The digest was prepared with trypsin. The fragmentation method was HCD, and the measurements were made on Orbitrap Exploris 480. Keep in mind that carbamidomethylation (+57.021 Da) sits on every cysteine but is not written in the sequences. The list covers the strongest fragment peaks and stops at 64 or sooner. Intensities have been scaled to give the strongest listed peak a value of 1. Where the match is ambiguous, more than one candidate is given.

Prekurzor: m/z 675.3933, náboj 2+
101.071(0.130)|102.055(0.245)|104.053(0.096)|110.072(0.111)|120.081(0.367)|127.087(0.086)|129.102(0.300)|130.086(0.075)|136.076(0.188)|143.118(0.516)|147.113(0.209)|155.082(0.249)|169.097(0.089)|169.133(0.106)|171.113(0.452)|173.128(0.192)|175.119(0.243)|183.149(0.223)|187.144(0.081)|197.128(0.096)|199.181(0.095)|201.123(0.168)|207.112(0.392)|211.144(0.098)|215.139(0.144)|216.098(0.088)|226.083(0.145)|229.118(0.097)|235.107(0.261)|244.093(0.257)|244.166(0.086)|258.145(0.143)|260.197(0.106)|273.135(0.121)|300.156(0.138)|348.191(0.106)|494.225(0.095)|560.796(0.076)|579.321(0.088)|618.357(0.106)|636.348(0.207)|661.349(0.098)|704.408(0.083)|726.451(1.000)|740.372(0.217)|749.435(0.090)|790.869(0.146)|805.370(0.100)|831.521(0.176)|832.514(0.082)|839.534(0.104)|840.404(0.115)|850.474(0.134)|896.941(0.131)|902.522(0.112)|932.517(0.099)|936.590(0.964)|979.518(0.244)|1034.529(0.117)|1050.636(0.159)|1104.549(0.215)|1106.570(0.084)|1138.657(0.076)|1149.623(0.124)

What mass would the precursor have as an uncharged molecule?
Mass (neutral) 1348.772 Da, computed as (m/z − 1.00728) × 2.

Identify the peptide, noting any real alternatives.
{"GLENPLPVILER": "almost certain"}

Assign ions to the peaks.
102.055 imm(E); 143.118 a2; 171.113 b2; 175.119 y1; 300.156 b3; 494.225 b5-17; 726.451 y6; 839.534 y7; 936.590 y8; 1050.636 y9

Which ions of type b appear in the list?
b2 and b3.